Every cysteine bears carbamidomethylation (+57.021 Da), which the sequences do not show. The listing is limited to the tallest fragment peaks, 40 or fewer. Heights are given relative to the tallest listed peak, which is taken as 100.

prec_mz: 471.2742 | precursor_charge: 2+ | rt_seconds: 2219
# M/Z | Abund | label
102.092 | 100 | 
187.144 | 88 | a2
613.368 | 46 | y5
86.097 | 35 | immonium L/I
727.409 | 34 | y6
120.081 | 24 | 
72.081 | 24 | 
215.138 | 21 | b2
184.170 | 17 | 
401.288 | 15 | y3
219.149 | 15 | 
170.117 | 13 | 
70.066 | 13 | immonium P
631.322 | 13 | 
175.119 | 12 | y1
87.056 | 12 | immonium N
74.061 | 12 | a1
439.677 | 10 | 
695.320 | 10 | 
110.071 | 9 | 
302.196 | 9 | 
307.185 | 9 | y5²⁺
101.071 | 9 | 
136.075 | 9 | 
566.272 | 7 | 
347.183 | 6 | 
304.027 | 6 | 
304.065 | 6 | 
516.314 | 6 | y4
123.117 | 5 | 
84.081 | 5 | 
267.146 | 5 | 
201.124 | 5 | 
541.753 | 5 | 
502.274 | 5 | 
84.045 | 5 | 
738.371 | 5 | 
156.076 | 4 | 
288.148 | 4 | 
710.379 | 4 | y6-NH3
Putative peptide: TINPDLLR (tentative, 50%) or TINDPLLR (doubtful, 25%)
The peaks leave doubt about the order of one residue pair.

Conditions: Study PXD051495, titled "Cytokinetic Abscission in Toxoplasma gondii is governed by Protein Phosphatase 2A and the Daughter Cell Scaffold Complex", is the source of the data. The sample was taken from Toxoplasma gondii. Proteolysis was carried out with trypsin. Spectra were acquired on Q Exactive HF.